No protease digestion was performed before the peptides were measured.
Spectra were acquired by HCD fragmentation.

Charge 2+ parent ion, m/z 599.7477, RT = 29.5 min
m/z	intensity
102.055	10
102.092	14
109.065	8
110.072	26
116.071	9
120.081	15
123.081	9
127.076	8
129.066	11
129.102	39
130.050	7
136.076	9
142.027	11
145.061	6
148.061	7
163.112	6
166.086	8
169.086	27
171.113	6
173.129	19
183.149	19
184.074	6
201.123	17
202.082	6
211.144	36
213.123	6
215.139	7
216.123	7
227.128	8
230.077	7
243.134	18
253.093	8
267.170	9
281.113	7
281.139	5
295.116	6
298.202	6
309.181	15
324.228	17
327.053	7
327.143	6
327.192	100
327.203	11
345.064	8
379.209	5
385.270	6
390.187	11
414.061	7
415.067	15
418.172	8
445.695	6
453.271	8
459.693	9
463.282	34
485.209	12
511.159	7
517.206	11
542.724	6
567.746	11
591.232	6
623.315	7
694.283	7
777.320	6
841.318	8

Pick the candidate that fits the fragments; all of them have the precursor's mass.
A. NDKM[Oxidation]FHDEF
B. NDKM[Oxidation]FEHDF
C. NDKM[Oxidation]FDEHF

B. Matched b and y fragment ions: 7 for A, 10 for B and 7 for C.

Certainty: 99%
Marked peaks: 166.086 = y(1)+; 281.113 = y(2)+; 418.172 = y(3)+; 694.283 = y(5)+; 841.318 = y(6)+; 485.209 = y(7)++; 542.724 = y(8)++; 230.077 = b(2)+; 459.693 = b(7)++; 517.206 = b(8)++; 777.320 = y(6)-CH4SO+; 202.082 = a(2)+; 567.746 = p-CH4SO++; 591.232 = p-NH3++; 102.055 = imm(E); 110.072 = imm(H); 120.081 = imm(F)